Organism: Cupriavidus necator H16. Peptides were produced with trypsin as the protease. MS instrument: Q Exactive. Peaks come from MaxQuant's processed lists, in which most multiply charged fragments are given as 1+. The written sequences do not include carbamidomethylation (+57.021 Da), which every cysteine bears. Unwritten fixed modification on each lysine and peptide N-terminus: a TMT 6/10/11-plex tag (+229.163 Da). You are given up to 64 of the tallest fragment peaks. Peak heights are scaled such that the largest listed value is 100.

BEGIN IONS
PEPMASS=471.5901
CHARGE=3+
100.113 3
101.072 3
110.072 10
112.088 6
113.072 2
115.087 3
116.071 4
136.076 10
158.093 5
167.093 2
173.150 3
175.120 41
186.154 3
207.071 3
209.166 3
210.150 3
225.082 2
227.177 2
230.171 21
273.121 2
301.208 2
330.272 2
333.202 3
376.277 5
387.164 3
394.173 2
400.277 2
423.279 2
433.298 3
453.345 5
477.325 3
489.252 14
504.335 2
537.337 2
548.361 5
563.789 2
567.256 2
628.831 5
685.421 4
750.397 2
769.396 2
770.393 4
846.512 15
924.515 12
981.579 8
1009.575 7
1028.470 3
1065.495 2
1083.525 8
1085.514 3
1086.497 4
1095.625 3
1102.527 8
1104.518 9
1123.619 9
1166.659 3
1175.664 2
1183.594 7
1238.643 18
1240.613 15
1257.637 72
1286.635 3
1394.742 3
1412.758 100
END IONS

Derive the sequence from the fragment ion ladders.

From precursor m/z 471.5901 and charge 3+, the neutral mass comes to 1411.748 Da.

y ions, from the C-terminus, starting at water plus a proton (19.018):
y1 175.120: +156.102 = R
y? 567.256: +392.136 = residues not identified by this step
y? 924.515: +357.259 = K(+229.16)
Beyond the last y ion, up to the whole peptide (MH+): 488.24 = residues not identified by this step

b ladder (N-terminus first), start = proton (1.007):
b? 489.252: +488.245 = tentatively C(+57.02) + V, or M + Q, after taking off the terminal +229.16, order unknown
b? 846.512: +357.260 = K(+229.16)
b? 1009.575: +163.063 = Y
b? 1123.619: +114.044 = N
b? 1238.643: +115.024 = D
Subtracting water and the last b ion from MH+: 156.10 = R

The steps fix (488.245 Da)KYNDR, where a mass stands for residues that they leave open.

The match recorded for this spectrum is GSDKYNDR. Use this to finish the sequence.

488.245 = [TMT6plex]-GSD (calculated 488.243)
Its calculated mass is 1411.746 Da, and the precursor gives 1411.748.

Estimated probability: 0.99
Marked peaks: 112.088 is imm R-NH3 | 136.076 is imm Y | 158.093 is y1-NH3+ | 175.120 is y1+ | 230.171 is intact tag | 273.121 is y2-NH3+ | 387.164 is y3-NH3+ | 489.252 is b3+ | 563.789 is y7++ | 567.256 is y4+ | 750.397 is int(DKYN) | 846.512 is b4+ | 924.515 is y5+ | 981.579 is a5+ | 1009.575 is b5+ | 1095.625 is a6+ | 1123.619 is b6+ | 1238.643 is b7+ | 1412.758 is precursor+